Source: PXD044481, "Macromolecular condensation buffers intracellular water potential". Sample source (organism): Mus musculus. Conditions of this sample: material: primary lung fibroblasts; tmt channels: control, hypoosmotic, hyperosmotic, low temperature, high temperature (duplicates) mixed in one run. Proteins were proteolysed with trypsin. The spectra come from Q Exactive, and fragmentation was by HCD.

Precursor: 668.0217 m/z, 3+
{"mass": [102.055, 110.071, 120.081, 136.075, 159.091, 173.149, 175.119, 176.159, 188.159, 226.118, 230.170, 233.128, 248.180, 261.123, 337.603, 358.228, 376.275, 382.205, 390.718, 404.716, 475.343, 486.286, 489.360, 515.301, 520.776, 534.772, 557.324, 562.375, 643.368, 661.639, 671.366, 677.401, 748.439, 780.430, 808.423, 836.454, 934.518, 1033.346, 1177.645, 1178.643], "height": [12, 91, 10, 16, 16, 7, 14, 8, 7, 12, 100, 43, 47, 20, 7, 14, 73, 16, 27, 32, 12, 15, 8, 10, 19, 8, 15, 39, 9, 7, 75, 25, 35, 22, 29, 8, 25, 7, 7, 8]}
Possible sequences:
1. [TMT6plex]-QQANHPYWADSVK[TMT6plex] (confidence 99%)
Modified residues: a TMT 6/10/11-plex tag on the N-terminus and a TMT 6/10/11-plex tag on K13 | Monoisotopic mass: 2001.0474 Da | Explained intensity: 75% | Backbone bonds with an ion: 11 of 12 | Measured neutral mass: 2001.043 Da | Stretches of unproven order: P6-Y7
Peak identities:
ion	m/z
imm H	110.071
imm Y	136.075
imm W	159.091
cleaved tag	230.170
internal-PY-CO	233.128
internal-PY	261.123
b_1+	358.228
y_1+	376.275
b_5++	404.716
y_2+	475.343
b_2+	486.286
b_7++	534.772
b_3+	557.324
y_3+	562.375
a_4+	643.368
b_4+	671.366
y_4+	677.401
y_5+	748.439
a_5+	780.430
b_5+	808.423
y_6+	934.518